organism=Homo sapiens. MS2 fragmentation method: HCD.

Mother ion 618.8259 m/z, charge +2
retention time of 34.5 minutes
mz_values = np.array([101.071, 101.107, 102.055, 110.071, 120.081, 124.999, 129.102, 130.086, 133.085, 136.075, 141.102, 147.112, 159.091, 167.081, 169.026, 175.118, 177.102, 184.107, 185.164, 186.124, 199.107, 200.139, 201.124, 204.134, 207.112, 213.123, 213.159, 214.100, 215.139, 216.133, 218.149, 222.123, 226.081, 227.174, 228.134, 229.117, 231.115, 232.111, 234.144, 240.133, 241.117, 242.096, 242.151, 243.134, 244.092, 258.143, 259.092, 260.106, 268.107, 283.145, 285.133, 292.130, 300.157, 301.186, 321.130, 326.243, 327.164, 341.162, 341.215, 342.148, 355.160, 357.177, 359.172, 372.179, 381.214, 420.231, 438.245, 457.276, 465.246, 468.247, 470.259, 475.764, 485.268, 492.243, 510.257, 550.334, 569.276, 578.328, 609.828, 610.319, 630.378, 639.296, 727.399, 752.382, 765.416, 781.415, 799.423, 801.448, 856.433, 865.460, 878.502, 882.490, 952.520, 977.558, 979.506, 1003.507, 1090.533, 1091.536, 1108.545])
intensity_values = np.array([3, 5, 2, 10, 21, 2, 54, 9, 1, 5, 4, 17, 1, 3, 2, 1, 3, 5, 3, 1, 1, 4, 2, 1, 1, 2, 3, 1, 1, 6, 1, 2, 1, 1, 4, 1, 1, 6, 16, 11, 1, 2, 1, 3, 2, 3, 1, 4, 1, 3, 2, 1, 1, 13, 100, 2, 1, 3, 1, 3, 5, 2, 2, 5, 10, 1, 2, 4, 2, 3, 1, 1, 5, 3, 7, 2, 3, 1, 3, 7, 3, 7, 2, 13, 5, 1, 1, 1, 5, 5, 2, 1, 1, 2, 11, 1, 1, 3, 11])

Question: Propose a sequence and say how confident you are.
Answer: KENILEEFSK - almost certain

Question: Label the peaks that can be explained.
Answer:
- 101.107: a1
- 102.055: imm E
- 120.081: imm F
- 129.102: y1-H2O
- 130.086: y1-NH3
- 147.112: y1
- 216.133: y2-H2O
- 234.144: y2
- 240.133: b2-H2O
- 241.117: b2-NH3
- 258.143: b2
- 341.215: internal NIL
- 355.160: b3-NH3
- 357.177: internal ENI
- 381.214: y3
- 457.276: a4
- 468.247: b4-NH3
- 470.259: internal ENIL
- 485.268: b4
- 492.243: y4-H2O
- 510.257: y4
- 609.828: parent-H2O 2+
- 610.319: parent-NH3 2+
- 639.296: y5
- 727.399: b6
- 752.382: y6
- 856.433: b7
- 865.460: y7
- 979.506: y8
- 1003.507: b8
- 1090.533: b9
- 1091.536: y9-NH3
- 1108.545: y9

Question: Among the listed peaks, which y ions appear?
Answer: y1, y2, y3, y4, y5, y6, y7, y8 and y9.